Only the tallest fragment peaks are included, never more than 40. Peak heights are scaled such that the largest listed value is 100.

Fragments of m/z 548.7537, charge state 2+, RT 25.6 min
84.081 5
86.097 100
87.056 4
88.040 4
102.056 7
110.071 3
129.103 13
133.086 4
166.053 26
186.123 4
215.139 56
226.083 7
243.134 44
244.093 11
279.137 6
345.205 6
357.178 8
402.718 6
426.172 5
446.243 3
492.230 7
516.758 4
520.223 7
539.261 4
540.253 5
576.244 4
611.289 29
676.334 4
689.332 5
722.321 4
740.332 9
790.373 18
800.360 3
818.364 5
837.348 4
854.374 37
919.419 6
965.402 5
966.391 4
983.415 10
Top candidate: NELEAFNM[+15.9949]L
Match probability: 0.99
Formula: C47H73N11O17S
Calculated monoisotopic mass: 1095.4907 Da
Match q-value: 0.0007
From protein: Probable methyltransferase-like protein 25 (METTL25, Q8N6Q8)
Precursor neutral mass: 1095.493 Da
Order not shown by the fragments: N1-E2, F6-N7
What each peak is: 279.137 is y2; 540.253 is y4; 611.289 is y5; 740.332 is y6; 244.093 is b2; 357.178 is b3; 818.364 is b7; 965.402 is b8; 215.139 is y2-CH4SO; 676.334 is y6-CH4SO; 722.321 is y6-H2O; 226.083 is b2-H2O; 800.360 is b7-H2O; 87.056 is a1; 790.373 is a7; 516.758 is precursor-CH4SO++; 86.097 is L/I immonium; 102.056 is E immonium

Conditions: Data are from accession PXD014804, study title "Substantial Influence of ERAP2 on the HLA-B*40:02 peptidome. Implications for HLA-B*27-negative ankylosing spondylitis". In terms of species, the sample is from Homo sapiens. Conditions of this sample: strain: HMy2.C1R transfected with HLA-B*40:02; material: B lymphoblastoid cells; extract: HLA class I-bound peptides (W6/32 immunoaffinity, acid elution). The analysis was done without digesting the sample with a protease. Precursors were fragmented using HCD; instrument: Q Exactive.